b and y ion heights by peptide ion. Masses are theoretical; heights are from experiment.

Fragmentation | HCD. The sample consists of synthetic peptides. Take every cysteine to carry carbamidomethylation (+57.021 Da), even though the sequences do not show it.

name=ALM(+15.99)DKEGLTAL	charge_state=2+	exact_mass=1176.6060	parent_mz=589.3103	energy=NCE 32
#Product m/z | rel_int | Ion
132.102 | 789 | y1
185.128 | 569 | b2
203.139 | 999 | y2
304.187 | 180 | y3
332.164 | 220 | b3
437.721 | 50 | b8(2+)
447.191 | 90 | b4
488.244 | 230 | b9(2+)
523.763 | 80 | b10(2+)
575.286 | 100 | b5
704.328 | 150 | b6
731.430 | 110 | y7
761.350 | 270 | b7
846.457 | 519 | y8
874.434 | 519 | b8
975.482 | 460 | b9
993.492 | 589 | y9
1046.519 | 200 | b10

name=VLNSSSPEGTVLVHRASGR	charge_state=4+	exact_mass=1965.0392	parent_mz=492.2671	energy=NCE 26
#Product m/z | rel_int | Ion
175.119 | 10 | y1
213.160 | 300 | b2
327.203 | 50 | b3
332.202 | 30 | y9(3+)
342.188 | 30 | y6(2+)
365.884 | 30 | y10(3+)
384.891 | 60 | y11(3+)
391.723 | 110 | y7(2+)
414.235 | 30 | b4
448.265 | 300 | y8(2+)
460.257 | 889 | y13(3+)
489.267 | 170 | y14(3+)
497.799 | 200 | y9(2+)
501.267 | 10 | b5
518.278 | 20 | y15(3+)
547.289 | 50 | y16(3+)
548.323 | 130 | y10(2+)
576.833 | 789 | y11(2+)
585.303 | 120 | y17(3+)
588.299 | 60 | b6
622.998 | 30 | y18(3+)
641.355 | 220 | y12(2+)
689.881 | 999 | y13(2+)
733.397 | 360 | y14(2+)
776.913 | 380 | y15(2+)
820.429 | 140 | y16(2+)
877.451 | 10 | y17(2+)

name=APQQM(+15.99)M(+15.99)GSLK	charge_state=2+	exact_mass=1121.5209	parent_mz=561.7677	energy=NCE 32
#Product m/z | rel_int | Ion
147.113 | 160 | y1
169.097 | 150 | b2
260.197 | 70 | y2
297.156 | 30 | b3
347.229 | 30 | y3
349.664 | 20 | y6(2+)
404.250 | 70 | y4
425.214 | 40 | b4
477.723 | 60 | y8(2+)
526.249 | 999 | y9(2+)
551.286 | 80 | y5
572.250 | 30 | b5
826.380 | 130 | y7
863.339 | 20 | b8
954.438 | 140 | y8
1051.491 | 20 | y9

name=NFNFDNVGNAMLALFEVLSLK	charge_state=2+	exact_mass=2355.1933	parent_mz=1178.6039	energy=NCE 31
#Product m/z | rel_int | Ion
147.113 | 80 | y1
260.197 | 160 | y2
262.119 | 999 | b2
347.229 | 360 | y3
376.162 | 440 | b3
460.313 | 320 | y4
523.230 | 240 | b4
559.381 | 280 | y5
638.257 | 160 | b5
688.424 | 240 | y6
752.300 | 80 | b6
835.492 | 360 | y7
851.368 | 400 | b7
948.576 | 400 | y8
1019.614 | 440 | y9
1093.470 | 120 | b10
1132.698 | 320 | y10
1263.738 | 360 | y11
1334.775 | 280 | y12
1448.818 | 160 | y13
1505.840 | 799 | y14
1604.908 | 40 | y15
1718.951 | 80 | y16

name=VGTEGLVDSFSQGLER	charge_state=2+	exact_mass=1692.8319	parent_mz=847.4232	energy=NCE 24
#Product m/z | rel_int | Ion
157.097 | 20 | b2
175.119 | 80 | y1
258.145 | 70 | b3
304.162 | 90 | y2
387.187 | 130 | b4
417.246 | 30 | y3
444.209 | 40 | b5
474.267 | 180 | y4
557.293 | 280 | b6
602.326 | 100 | y5
654.333 | 20 | y12(2+)
656.361 | 200 | b7
689.358 | 290 | y6
718.854 | 60 | y13(2+)
769.378 | 90 | y14(2+)
771.388 | 130 | b8
797.889 | 60 | y15(2+)
836.426 | 210 | y7
858.420 | 30 | b9
923.458 | 370 | y8
1005.489 | 30 | b10
1038.485 | 999 | y9
1092.521 | 20 | b11
1137.553 | 739 | y10
1220.579 | 20 | b12
1250.638 | 120 | y11
1307.659 | 320 | y12
1390.685 | 10 | b14
1436.702 | 40 | y13
1519.728 | 20 | b15

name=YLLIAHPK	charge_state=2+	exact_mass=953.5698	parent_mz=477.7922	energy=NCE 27
#Product m/z | rel_int | Ion
244.166 | 150 | y2
277.155 | 579 | b2
339.719 | 80 | y6(2+)
381.224 | 60 | y3
390.239 | 120 | b3
396.261 | 50 | y7(2+)
452.262 | 210 | y4
565.346 | 360 | y5
678.430 | 999 | y6
711.419 | 20 | b6
791.514 | 100 | y7

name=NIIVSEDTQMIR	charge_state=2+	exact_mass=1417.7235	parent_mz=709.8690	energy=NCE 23
#Product m/z | rel_int | Ion
175.119 | 170 | y1
228.134 | 829 | b2
288.203 | 80 | y2
341.218 | 749 | b3
419.243 | 80 | y3
440.287 | 250 | b4
547.302 | 50 | y4
596.306 | 270 | y10(2+)
648.350 | 70 | y5
763.377 | 160 | y6
892.419 | 180 | y7
979.451 | 999 | y8
1000.495 | 30 | b9
1078.520 | 999 | y9
1131.535 | 40 | b10
1191.604 | 759 | y10
1244.619 | 30 | b11

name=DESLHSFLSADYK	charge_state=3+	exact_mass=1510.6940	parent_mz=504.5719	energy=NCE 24
#Product m/z | rel_int | Ion
147.113 | 20 | y1
245.077 | 280 | b2
292.140 | 50 | y5(2+)
310.176 | 260 | y2
332.109 | 20 | b3
348.682 | 30 | y6(2+)
408.680 | 20 | b7(2+)
425.203 | 50 | y3
465.222 | 20 | b8(2+)
465.732 | 10 | y8(2+)
496.240 | 90 | y4
508.738 | 10 | b9(2+)
534.261 | 200 | y9(2+)
582.252 | 10 | b5
583.272 | 430 | y5
590.803 | 70 | y10(2+)
634.320 | 999 | y11(2+)
669.284 | 20 | b6
683.302 | 10 | b12(2+)
696.356 | 120 | y6
698.841 | 40 | y12(2+)
816.352 | 110 | b7
843.425 | 30 | y7
929.436 | 40 | b8
930.457 | 90 | y8
1067.516 | 10 | y9

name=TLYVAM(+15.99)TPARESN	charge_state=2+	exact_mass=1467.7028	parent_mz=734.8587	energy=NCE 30
#Product m/z | rel_int | Ion
215.139 | 589 | b2
378.202 | 609 | b3
387.691 | 20 | y7(2+)
461.208 | 20 | y8(2+)
477.271 | 100 | b4
496.727 | 30 | y9(2+)
546.261 | 20 | y10(2+)
548.308 | 70 | b5
627.793 | 50 | y11(2+)
673.326 | 70 | y6
684.335 | 40 | y12(2+)
695.343 | 30 | b6
774.374 | 999 | y7
921.409 | 340 | y8
992.447 | 669 | y9
1091.515 | 270 | y10
1254.578 | 210 | y11

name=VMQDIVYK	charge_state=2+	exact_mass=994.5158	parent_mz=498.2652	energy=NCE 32
#Product m/z | rel_int | Ion
147.113 | 200 | y1
231.116 | 170 | b2
310.176 | 549 | y2
409.245 | 300 | y3
448.731 | 110 | y7(2+)
522.329 | 170 | y4
587.286 | 70 | b5
637.356 | 370 | y5
765.414 | 999 | y6
896.455 | 629 | y7

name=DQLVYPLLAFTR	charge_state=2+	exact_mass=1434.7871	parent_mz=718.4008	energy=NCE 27
#Product m/z | rel_int | Ion
244.093 | 999 | b2
276.167 | 10 | y2
357.177 | 999 | b3
409.250 | 40 | y7(2+)
423.235 | 40 | y3
456.245 | 360 | b4
490.782 | 70 | y8(2+)
494.272 | 60 | y4
607.356 | 30 | y5
619.309 | 60 | b5
720.440 | 20 | y6
817.493 | 799 | y7
980.556 | 999 | y8
1079.625 | 350 | y9
1192.709 | 160 | y10

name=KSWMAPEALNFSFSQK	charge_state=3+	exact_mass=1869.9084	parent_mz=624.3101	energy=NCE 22
#Product m/z | rel_int | Ion
147.113 | 100 | y1
275.171 | 40 | y2
351.176 | 20 | b6(2+)
362.203 | 130 | y3
372.190 | 110 | y6(2+)
415.697 | 70 | b7(2+)
429.211 | 180 | y7(2+)
451.215 | 340 | b8(2+)
485.753 | 140 | y8(2+)
507.758 | 170 | b9(2+)
509.272 | 190 | y4
521.272 | 20 | y9(2+)
533.254 | 130 | b4
564.779 | 120 | b10(2+)
596.304 | 999 | y5
604.291 | 410 | b5
634.320 | 230 | y11(2+)
638.313 | 180 | b11(2+)
669.838 | 60 | y12(2+)
681.829 | 40 | b12(2+)
743.372 | 549 | y6
830.387 | 320 | b7
857.415 | 869 | y7
901.424 | 829 | b8
970.499 | 110 | y8
1014.508 | 270 | b9
1041.536 | 40 | y9
1128.551 | 110 | b10

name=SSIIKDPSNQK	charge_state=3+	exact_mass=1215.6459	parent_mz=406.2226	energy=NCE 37
#Product m/z | rel_int | Ion
147.113 | 100 | y1
175.071 | 170 | b2
195.111 | 10 | y3(2+)
275.171 | 70 | y2
287.153 | 60 | y5(2+)
288.155 | 20 | b3
389.214 | 150 | y3
408.714 | 90 | y7(2+)
465.256 | 30 | y8(2+)
476.246 | 150 | y4
573.299 | 999 | y5
644.361 | 20 | b6
688.326 | 240 | y6
816.421 | 140 | y7
929.505 | 40 | y8